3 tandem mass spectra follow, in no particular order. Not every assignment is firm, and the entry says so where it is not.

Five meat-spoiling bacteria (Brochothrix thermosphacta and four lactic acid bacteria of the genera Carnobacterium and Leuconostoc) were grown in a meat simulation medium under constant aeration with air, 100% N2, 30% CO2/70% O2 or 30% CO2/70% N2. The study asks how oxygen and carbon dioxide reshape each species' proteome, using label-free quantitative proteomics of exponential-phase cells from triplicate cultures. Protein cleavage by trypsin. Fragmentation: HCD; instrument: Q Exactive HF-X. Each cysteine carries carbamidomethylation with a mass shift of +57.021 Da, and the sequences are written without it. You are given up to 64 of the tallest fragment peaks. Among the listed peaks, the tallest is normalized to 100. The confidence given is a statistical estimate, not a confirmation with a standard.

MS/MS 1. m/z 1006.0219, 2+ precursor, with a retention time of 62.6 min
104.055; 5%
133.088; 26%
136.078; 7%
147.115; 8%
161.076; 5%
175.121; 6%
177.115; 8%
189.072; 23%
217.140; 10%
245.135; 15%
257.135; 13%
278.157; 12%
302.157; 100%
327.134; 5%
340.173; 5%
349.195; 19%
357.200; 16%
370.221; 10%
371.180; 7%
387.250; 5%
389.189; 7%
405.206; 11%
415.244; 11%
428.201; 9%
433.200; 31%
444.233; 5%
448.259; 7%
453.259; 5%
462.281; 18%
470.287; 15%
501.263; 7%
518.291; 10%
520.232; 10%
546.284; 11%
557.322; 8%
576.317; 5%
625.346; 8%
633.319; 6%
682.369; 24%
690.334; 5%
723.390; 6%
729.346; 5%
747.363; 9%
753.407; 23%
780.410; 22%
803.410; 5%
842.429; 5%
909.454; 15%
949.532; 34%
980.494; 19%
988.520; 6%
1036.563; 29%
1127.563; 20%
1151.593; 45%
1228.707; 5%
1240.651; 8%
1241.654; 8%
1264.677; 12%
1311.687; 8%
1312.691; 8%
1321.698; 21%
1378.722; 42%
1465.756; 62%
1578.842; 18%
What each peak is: {"147.115": "y1", "278.157": "y2", "349.195": "y3", "462.281": "y4", "625.346": "y5", "682.369": "y6", "753.407": "y7", "949.532": "y9", "1036.563": "y10", "1151.593": "y11", "1264.677": "y12", "1321.698": "y13", "1378.722": "y14", "1465.756": "y15", "1578.842": "y16", "189.072": "b2", "302.157": "b3", "433.200": "b4", "546.284": "b5", "633.319": "b6", "690.334": "b7", "747.363": "b8", "729.346": "b8-H2O", "161.076": "a2", "405.206": "a4", "518.291": "a5", "217.140": "int ML-CO", "245.135": "int ML", "389.189": "int MLSG", "104.055": "imm(M)", "136.078": "imm(Y)"}
First choice: GMLMLSGGIDSPVAGYLAMK
Posterior probability: 99%
Chemical formula: C88H147N21O26S3 | Cleavages seen: 17 of 19 | Species: Carnobacterium divergens

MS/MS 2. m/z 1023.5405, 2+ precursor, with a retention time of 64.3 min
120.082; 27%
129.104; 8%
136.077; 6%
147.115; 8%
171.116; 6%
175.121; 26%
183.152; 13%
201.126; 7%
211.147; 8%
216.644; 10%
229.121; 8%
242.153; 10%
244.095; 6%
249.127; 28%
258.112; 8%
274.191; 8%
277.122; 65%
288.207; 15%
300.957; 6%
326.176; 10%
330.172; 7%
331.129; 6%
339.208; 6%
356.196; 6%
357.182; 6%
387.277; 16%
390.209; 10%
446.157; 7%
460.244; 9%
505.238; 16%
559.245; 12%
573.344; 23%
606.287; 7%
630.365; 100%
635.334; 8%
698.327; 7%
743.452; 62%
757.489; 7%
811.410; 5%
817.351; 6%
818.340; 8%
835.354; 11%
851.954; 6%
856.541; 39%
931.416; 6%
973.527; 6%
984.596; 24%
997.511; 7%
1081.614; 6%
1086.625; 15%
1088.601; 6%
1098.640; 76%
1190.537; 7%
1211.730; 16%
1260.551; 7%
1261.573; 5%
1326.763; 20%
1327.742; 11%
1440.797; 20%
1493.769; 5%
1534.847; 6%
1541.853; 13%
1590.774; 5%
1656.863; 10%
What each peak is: {"175.121": "y1", "288.207": "y2", "387.277": "y3", "573.344": "y5", "630.365": "y6", "743.452": "y7", "856.541": "y8", "984.596": "y9", "1098.640": "y10", "1211.730": "y11", "1326.763": "y12", "1440.797": "y13", "1541.853": "y14", "1656.863": "y15", "277.122": "b2", "390.209": "b3", "505.238": "b4", "606.287": "b5", "835.354": "b7", "1190.537": "b10", "1081.614": "y10-NH3", "817.351": "b7-H2O", "818.340": "b7-NH3", "931.416": "b8-NH3", "249.127": "a2", "171.116": "int LG", "201.126": "int LD-CO", "229.121": "int LD", "242.153": "int QL", "244.095": "int GGE", "330.172": "int LDT", "331.129": "int DTN", "356.196": "int INQ", "357.182": "int LGGE", "446.157": "int DTND", "120.082": "imm(F)"}
First choice: FELDTNDINQLLGGEVLR
Posterior probability: 99%
Chemical formula: C89H144N24O31 | Cleavages seen: 15 of 17 | Species: Carnobacterium divergens

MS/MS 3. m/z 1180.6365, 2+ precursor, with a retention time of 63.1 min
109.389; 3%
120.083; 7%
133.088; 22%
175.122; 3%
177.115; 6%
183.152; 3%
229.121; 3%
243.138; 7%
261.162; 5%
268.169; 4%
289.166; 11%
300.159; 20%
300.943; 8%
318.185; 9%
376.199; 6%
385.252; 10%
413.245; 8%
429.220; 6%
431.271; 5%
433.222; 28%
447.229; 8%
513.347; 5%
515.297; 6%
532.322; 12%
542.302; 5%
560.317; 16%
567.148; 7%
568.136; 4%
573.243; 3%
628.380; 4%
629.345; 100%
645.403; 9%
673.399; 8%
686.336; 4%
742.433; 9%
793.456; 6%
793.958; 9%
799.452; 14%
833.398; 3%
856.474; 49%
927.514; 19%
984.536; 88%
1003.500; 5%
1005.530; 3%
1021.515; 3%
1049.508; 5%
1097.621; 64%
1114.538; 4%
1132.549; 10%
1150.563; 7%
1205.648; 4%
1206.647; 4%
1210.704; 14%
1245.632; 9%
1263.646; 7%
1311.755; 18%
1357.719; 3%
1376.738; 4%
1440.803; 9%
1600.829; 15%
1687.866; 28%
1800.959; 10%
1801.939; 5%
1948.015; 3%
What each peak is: {"175.122": "y1", "289.166": "y3", "376.199": "y4", "433.222": "y5", "629.345": "y7", "742.433": "y8", "799.452": "y9", "856.474": "y10", "927.514": "y11", "984.536": "y12", "1097.621": "y13", "1210.704": "y14", "1311.755": "y15", "1440.803": "y16", "1600.829": "y17", "1687.866": "y18", "1800.959": "y19", "1948.015": "y20", "243.138": "b2", "300.159": "b3", "413.245": "b4", "560.317": "b5", "673.399": "b6", "1049.508": "b9", "1150.563": "b10", "1263.646": "b11", "1376.738": "b12", "542.302": "b5-H2O", "1132.549": "b10-H2O", "1245.632": "b11-H2O", "385.252": "a4", "532.322": "a5", "645.403": "a6", "1021.515": "a9", "261.162": "int LF", "268.169": "int GLP", "318.185": "int GLF", "431.271": "int GLFL", "447.229": "int EGLF", "120.083": "imm(F)"}
First choice: LEGLFLSCETIIGAGGLPVGSGGR
Posterior probability: 50%
Not ruled out: LEGLFLSCETILGAGGLPVGSGGR (50%)